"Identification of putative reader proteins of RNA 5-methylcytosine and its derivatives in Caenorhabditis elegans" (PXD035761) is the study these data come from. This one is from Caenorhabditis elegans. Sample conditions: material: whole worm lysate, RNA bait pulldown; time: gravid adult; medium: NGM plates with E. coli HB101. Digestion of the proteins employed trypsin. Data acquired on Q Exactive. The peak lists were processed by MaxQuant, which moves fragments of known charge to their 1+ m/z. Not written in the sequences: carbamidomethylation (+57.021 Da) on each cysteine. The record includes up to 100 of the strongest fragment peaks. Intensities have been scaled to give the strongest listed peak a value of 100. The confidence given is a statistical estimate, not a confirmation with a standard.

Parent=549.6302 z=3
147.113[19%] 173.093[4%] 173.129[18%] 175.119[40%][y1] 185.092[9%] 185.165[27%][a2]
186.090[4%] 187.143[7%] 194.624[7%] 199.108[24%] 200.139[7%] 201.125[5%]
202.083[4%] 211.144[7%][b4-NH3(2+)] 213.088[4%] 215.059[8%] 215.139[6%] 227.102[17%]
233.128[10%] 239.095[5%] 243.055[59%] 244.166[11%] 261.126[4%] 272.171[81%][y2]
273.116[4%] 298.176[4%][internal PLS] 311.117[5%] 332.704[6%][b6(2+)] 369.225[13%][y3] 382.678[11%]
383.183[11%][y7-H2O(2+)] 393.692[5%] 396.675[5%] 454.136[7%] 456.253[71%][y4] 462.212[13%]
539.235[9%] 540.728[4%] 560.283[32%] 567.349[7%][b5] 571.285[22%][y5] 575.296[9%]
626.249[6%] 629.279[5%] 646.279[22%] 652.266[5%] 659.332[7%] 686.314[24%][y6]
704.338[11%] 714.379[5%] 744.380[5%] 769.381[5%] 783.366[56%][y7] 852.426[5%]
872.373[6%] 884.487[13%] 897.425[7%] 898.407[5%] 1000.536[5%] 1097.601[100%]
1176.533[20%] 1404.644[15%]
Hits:
1. VIKPEPLSPDN(deam)SPPR, 0.99
Mods: deamidation on N11
Theoretical neutral mass: 1645.8675 Da
Mass error: +0.7 ppm
Intensity explained: 39%
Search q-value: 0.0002
Protein's organism: Caenorhabditis elegans
Residues the ladder does not order: V1-E5, L7-S8